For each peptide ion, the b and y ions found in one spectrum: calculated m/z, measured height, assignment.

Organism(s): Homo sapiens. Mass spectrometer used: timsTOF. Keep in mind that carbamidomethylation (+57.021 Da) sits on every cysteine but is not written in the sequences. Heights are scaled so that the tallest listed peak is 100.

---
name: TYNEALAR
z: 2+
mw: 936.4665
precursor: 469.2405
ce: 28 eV
mz: [246.156,265.118,359.240,379.161,430.277,559.320,673.363,836.426]
rel: [13,6,9,14,26,14,100,11]
label: ["y2","b2","y3","b3","y4","y5","y6","y7"]

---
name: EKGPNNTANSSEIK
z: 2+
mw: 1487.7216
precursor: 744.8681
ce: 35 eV
mz: [315.166,741.353,849.431,963.474,1229.539,1231.591,1342.623]
rel: [92,44,94,100,39,61,38]
label: ["b3","b7","y8","y9","b12","y12","b13"]

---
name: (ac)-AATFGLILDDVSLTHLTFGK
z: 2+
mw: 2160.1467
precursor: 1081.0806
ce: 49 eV
mz: [286.140,433.208,452.250,490.230,565.334,603.314,702.393,716.398,944.509,1003.557,1059.536,1102.625,1158.604,1217.652,1245.636,1332.679,1445.763]
rel: [23,39,24,71,46,100,51,45,41,50,34,34,29,30,59,16,20]
label: ["b3","b4","y4","b5","y5","b6","y6","b7","b9","y9","b10","y10","b11","y11","b12","y12","y13"]

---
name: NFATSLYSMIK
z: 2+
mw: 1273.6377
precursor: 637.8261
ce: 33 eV
mz: [260.197,262.119,333.156,391.237,434.203,478.269,521.235,634.320,641.333,754.417,797.383,841.449,884.415,942.496,1013.534,1015.455,1160.602]
rel: [8,16,29,8,11,22,9,5,38,29,2,48,3,88,100,2,4]
label: ["y2","b2","b3","y3","b4","y4","b5","b6","y5","y6","b7","y7","b8","y8","y9","b9","y10"]

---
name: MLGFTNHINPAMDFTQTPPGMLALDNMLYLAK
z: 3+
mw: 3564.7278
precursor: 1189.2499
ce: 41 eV
mz: [514.753,738.422,823.936,874.460,909.919,914.455,938.489,960.443,989.013,1008.969,1028.498,1080.576,1086.006,1120.061,1151.613,1243.587,1300.129,1536.726,1549.812,1646.865,1690.772]
rel: [79,32,89,68,46,33,37,44,50,61,28,34,37,100,55,44,25,32,18,30,41]
label: ["b9(2+)","y6","y15(2+)","y16(2+)","b16(2+)","b8","y17(2+)","b17(2+)","y18(2+)","b18(2+)","b9","y9","b20(2+)","y20(2+)","y10","b23(2+)","b24(2+)","b28(2+)","y14","y15","b15"]

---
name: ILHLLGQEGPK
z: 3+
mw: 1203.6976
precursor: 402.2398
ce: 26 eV
mz: [244.166,301.187,364.234,430.230,477.318,489.772,546.314,558.288,590.402,615.310,647.424,728.394,775.482,841.478,978.537]
rel: [44,76,83,67,38,100,49,29,27,50,48,68,18,21,25]
label: ["y2","y3","b3","y4","b4","y9(2+)","y10(2+)","y5","b5","y6","b6","y7","b7","y8","y9"]

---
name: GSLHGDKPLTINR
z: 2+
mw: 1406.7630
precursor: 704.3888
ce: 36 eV
mz: [395.204,452.225,503.294,567.252,616.378,695.347,713.430,792.400,841.525,905.484,956.552,1013.574,1119.616,1150.633]
rel: [99,70,55,50,34,68,50,47,100,30,97,82,42,58]
label: ["b4","b5","y4","b6","y5","b7","y6","b8","y7","b9","y8","y9","b11","y10"]

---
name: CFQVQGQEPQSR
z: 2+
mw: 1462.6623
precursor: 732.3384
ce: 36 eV
mz: [262.151,308.106,436.165,487.262,535.233,616.305,663.292,744.363,801.385,848.372,929.444,977.415,1028.512,1156.571,1202.526,1303.639]
rel: [16,63,56,91,85,27,18,26,24,20,83,100,55,22,15,26]
label: ["y2","b2","b3","y4","b4","y5","b5","y6","y7","b7","y8","b8","y9","y10","b10","y11"]